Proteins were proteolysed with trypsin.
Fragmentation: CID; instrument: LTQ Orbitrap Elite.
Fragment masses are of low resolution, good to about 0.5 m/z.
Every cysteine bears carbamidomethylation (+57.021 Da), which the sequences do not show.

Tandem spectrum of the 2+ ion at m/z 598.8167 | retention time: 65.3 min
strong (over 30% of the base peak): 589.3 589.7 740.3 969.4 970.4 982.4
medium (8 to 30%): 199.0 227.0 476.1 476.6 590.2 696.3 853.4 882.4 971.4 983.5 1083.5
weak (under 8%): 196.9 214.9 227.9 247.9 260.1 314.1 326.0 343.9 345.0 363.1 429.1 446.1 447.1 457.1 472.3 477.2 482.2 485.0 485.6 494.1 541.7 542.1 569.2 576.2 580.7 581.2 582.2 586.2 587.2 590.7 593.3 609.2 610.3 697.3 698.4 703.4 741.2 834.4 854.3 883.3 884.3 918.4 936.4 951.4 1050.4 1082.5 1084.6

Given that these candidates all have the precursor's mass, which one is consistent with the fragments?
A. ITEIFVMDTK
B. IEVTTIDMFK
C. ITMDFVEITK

A, namely ITEIFVMDTK. Matched ions (b and y): 15 for A, 3 for B and 7 for C.

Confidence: near certain, 99%
Ions assigned:
326.0 → b3-H2O
363.1 → y3
457.1 → b4
476.1 → y4-H2O
494.1 → y4
586.2 → b5-H2O
589.7 → precursor-H2O 2+
593.3 → y5
703.4 → b6
740.3 → y6
741.2 → y6 iso1
834.4 → b7
853.4 → y7
854.3 → y7 iso1
982.4 → y8
983.5 → y8 iso1
1050.4 → b9
1083.5 → y9
1084.6 → y9 iso1